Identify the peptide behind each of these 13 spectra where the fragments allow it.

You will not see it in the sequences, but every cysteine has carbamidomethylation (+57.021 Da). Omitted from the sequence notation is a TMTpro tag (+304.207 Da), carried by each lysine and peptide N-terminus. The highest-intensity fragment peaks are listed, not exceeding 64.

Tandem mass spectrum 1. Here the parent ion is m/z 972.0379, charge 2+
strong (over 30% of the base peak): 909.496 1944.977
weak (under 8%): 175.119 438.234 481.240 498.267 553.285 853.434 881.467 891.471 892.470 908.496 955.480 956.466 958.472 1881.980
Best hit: no reliable match

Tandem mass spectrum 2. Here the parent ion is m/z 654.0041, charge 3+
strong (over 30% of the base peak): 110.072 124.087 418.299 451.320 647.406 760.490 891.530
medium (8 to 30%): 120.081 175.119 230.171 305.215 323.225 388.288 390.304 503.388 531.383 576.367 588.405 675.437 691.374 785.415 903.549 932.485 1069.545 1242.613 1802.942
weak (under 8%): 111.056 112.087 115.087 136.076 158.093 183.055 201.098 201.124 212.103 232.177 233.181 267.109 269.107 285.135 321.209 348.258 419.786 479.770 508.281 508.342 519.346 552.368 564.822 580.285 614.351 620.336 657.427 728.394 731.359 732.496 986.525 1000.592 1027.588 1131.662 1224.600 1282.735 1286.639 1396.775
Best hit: no reliable match

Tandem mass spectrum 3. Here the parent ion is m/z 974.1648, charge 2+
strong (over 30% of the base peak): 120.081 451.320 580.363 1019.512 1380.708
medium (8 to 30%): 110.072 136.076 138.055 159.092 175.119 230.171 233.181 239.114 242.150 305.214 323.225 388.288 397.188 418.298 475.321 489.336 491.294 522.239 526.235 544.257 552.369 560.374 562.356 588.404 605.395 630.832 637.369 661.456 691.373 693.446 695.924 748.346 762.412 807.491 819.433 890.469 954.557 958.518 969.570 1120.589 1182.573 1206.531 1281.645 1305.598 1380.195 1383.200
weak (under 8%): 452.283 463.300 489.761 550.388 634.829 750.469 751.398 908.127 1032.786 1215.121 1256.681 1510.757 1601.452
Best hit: unidentified

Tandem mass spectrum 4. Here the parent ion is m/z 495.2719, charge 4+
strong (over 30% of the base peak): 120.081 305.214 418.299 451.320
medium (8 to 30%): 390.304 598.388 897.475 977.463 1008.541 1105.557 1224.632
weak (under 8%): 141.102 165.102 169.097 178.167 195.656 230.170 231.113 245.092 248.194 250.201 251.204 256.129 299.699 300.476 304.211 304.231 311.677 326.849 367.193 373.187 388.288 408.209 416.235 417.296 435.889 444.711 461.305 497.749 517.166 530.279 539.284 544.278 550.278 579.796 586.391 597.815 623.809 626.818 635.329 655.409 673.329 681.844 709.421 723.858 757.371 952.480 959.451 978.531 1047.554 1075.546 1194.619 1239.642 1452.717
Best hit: unknown

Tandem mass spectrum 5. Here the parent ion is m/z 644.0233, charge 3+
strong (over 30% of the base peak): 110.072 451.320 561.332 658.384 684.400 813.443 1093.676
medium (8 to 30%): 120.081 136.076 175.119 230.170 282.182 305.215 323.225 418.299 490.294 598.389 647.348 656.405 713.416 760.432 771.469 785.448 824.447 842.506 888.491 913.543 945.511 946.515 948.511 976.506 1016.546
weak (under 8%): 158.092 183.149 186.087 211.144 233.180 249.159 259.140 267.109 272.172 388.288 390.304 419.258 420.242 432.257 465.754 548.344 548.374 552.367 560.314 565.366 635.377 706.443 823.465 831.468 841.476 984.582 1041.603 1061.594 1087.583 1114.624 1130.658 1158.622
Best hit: unidentified

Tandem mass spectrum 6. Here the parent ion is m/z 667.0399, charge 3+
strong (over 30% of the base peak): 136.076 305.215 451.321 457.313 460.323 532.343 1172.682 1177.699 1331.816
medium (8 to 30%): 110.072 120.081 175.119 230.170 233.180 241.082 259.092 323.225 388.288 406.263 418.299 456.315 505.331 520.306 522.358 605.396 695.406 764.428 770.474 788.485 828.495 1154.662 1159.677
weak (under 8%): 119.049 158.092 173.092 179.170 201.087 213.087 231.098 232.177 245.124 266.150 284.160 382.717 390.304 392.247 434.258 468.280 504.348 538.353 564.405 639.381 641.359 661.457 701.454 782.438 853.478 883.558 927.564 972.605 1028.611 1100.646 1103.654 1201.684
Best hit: none found

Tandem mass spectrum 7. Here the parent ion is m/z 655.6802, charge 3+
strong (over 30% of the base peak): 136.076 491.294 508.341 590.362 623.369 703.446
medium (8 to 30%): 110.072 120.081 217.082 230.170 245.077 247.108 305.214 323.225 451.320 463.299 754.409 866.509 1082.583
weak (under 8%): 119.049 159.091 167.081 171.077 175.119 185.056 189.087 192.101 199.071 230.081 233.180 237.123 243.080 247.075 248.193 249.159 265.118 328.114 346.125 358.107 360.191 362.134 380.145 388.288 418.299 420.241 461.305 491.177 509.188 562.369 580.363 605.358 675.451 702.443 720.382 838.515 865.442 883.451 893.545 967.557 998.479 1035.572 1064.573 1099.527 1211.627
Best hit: none found

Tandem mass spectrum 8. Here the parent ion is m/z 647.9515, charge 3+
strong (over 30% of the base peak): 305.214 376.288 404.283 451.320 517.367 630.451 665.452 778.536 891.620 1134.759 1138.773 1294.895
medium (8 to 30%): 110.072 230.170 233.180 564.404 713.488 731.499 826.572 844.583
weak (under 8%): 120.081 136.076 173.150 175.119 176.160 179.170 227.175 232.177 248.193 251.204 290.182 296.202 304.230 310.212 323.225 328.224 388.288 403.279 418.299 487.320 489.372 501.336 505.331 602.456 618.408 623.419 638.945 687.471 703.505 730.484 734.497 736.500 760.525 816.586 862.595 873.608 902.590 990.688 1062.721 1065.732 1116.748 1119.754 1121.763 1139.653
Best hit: unidentified

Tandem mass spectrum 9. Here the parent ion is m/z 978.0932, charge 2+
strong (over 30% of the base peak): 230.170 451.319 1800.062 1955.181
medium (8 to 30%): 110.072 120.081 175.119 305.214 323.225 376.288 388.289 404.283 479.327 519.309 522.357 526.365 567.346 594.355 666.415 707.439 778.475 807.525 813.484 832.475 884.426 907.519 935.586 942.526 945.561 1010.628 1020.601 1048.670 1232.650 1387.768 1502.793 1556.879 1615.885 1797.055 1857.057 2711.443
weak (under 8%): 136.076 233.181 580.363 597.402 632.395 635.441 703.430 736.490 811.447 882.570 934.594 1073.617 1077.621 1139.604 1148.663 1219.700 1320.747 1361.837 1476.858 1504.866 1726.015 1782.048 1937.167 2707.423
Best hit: ESMRAIRATLAK - 0.55
Fragment ions: y1 at 451.319, y2 at 522.357, y3 at 635.441, y4 at 736.490, y5 at 807.525, b7 at 1148.663, b8 at 1219.700, b9 at 1320.747, b11 at 1504.866, a11 at 1476.858, p at 1955.181, whole tag at 305.214

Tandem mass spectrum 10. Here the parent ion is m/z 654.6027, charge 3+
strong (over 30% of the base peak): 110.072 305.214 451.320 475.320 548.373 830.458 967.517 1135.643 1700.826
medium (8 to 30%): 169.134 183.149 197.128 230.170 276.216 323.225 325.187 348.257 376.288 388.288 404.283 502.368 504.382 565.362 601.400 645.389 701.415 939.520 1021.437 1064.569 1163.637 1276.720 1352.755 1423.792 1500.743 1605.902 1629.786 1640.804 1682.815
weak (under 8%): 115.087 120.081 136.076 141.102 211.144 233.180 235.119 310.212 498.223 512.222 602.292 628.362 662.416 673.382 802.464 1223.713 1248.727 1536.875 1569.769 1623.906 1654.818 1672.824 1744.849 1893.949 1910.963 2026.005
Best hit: none found

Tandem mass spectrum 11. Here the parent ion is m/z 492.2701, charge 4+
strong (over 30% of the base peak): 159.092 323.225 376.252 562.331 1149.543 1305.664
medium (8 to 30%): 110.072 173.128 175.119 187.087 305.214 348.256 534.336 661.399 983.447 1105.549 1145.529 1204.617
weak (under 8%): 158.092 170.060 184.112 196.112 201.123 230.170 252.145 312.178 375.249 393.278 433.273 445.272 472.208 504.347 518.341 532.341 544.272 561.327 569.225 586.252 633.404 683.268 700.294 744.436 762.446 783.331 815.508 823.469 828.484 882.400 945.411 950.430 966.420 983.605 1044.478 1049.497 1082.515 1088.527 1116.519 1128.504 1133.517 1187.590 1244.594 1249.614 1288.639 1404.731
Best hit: unidentified

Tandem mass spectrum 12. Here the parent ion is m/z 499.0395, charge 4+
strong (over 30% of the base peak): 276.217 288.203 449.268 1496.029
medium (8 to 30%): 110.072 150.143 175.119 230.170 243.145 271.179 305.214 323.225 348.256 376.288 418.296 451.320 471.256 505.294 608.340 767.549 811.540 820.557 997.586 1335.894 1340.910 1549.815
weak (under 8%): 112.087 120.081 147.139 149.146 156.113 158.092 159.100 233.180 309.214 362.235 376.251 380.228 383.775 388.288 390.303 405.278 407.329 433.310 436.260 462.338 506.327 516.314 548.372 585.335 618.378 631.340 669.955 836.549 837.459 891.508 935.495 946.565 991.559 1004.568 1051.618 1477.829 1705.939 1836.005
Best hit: no peptide assigned

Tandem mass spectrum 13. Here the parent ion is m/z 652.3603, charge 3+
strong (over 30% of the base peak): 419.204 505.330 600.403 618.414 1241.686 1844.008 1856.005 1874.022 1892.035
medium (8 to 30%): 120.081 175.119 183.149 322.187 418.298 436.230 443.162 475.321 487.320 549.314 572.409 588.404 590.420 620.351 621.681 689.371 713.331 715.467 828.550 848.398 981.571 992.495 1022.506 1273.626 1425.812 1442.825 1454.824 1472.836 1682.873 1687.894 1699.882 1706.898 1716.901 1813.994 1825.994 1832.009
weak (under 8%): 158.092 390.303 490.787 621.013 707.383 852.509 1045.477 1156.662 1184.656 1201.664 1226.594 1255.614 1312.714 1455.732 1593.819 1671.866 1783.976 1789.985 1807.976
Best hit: not identified

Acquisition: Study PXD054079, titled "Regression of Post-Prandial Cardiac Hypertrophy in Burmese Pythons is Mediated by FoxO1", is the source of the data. Sample from Python bivittatus. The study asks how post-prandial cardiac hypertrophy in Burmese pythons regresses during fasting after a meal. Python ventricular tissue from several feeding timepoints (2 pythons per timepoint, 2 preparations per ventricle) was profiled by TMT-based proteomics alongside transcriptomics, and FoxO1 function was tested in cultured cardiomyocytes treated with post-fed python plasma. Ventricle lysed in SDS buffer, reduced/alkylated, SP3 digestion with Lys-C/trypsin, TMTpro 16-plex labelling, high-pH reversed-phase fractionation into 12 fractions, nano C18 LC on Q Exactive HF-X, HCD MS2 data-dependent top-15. The protease used was trypsin. Data were collected on Q Exactive HF-X. Processing: isotope clusters collapsed and converted to charge 1; other peaks left as measured.